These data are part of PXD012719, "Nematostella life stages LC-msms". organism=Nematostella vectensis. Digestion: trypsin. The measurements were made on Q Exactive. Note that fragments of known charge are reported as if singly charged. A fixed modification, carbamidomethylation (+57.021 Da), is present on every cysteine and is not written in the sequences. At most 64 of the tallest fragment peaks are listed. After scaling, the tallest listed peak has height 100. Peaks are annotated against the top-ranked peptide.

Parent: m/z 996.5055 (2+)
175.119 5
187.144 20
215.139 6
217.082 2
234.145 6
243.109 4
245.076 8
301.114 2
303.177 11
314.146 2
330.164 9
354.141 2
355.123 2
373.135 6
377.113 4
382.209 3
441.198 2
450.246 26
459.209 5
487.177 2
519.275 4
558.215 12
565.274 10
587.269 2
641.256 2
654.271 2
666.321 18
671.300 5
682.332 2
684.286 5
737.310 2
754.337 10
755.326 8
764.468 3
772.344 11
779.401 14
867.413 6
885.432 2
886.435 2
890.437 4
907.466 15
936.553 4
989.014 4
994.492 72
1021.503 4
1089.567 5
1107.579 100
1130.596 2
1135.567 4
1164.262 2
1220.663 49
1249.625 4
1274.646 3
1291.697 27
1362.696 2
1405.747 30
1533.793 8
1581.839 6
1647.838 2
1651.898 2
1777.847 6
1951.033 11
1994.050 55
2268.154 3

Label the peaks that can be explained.
y1+ = 175.12 | y3+ = 303.18 | y4+ = 450.25 | y5+ = 565.27 | y6+ = 666.32 | y7+ = 779.40 | y8+ = 907.47 | y9+ = 994.49 | y10+ = 1107.58 | y11+ = 1220.66 | y12+ = 1291.70 | y13+ = 1405.75 | y14+ = 1533.79 | b2+ = 215.14 | b3+ = 330.16 | b4+ = 459.21 | b5+ = 587.27 | b7+ = 772.34 | b8+ = 885.43 | y8-NH3+ = 890.44 | y10-H2O+ = 1089.57 | b4-H2O+ = 441.20 | b6-NH3+ = 684.29 | b7-H2O+ = 754.34 | b7-NH3+ = 755.33 | b8-H2O+ = 867.41 | a2+ = 187.14 | internal TD = 217.08 | internal QN = 243.11 | internal DE = 245.08 | internal QNA = 314.15 | internal DEQ-H2O = 355.12 | internal DEQ = 373.14 | internal DEQN = 487.18 | b8+ M+1 = 886.44

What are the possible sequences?
1. TIDEQNAILSQLTDFGAR [very high]

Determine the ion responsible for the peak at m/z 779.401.
The identity of the m/z 779.401 peak is y7+: the last 7 residues (LTDFGAR), charge 1+.

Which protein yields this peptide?
Macrophage mannose receptor 1-like (NEMVEDRAFT_v1g196785, A7RGD7), residues 354 to 371.

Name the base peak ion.
Ion: y10+. m/z: 1107.579. Corresponds to the last 10 residues (LSQLTDFGAR), charge 1+.

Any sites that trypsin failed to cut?
Zero missed sites.